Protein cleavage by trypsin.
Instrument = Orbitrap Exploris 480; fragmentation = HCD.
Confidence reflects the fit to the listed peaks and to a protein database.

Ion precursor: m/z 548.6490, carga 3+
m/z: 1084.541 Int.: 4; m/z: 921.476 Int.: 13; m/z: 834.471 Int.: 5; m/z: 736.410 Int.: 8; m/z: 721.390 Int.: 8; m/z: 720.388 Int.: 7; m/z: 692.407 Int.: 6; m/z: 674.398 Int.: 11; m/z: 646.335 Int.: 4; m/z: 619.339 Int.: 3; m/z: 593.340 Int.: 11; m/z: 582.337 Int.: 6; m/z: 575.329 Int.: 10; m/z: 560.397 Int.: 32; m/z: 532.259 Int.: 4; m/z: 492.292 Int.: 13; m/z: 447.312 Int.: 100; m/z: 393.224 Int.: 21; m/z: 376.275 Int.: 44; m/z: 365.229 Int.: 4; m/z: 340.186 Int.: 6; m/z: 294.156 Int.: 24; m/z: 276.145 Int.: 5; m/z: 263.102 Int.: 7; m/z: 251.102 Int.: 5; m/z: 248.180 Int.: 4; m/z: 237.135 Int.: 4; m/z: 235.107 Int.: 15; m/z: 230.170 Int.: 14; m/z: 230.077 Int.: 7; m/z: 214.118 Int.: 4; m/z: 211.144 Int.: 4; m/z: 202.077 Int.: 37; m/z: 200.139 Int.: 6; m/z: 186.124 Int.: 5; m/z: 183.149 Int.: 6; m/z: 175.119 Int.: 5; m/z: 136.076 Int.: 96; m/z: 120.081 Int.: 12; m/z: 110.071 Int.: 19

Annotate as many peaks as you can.
376.28 → y1 +K[TMT6plex]
447.31 → y2 +A
560.40 → y3 +L
294.16 → b3 +GVH
393.22 → b4 +V
492.29 → b5 +V
593.34 → b6 +T
692.41 → b7 +V
921.48 → b9 +ND
1084.54 → b10 +Y
276.15 → b3-H2O
575.33 → b6-H2O
674.40 → b7-H2O
365.23 → a4
186.12 → internal-VN-CO
214.12 → internal-VN
230.08 → internal-ND
237.14 → internal-VH
110.07 → imm(H)
136.08 → imm(Y)
230.17 → whole tag

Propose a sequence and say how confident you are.
GVHVVTVNDYLAK[TMT6plex], probability 99%

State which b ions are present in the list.
b3, b4, b5, b6, b7, b9 and b10.